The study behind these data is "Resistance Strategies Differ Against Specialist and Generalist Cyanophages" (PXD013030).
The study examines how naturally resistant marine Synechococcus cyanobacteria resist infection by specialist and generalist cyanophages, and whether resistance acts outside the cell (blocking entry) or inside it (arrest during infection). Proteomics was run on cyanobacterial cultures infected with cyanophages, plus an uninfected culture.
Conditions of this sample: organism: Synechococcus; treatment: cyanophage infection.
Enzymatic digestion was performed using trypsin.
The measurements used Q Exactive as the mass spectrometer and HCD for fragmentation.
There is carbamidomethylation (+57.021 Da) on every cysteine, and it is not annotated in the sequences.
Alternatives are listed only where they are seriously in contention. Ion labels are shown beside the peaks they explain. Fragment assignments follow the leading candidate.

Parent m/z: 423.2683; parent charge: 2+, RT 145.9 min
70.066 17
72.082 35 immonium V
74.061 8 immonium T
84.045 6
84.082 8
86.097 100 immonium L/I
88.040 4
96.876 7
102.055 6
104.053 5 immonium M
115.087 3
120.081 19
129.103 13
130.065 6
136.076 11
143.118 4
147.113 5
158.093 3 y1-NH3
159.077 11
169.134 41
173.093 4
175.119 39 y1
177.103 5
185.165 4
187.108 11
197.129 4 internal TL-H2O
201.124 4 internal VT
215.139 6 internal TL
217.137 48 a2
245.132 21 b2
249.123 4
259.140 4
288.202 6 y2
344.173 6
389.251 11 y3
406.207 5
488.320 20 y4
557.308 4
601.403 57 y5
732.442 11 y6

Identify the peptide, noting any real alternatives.
LMLVTLR
ID confidence: firm

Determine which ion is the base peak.
m/z 86.097 is identified as immonium L/I, representing the immonium ion of leucine or isoleucine.

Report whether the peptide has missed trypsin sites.
No site was missed.

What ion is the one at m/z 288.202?
Peak at m/z 288.202, assigned y2: the last 2 residues (LR), charge 1+.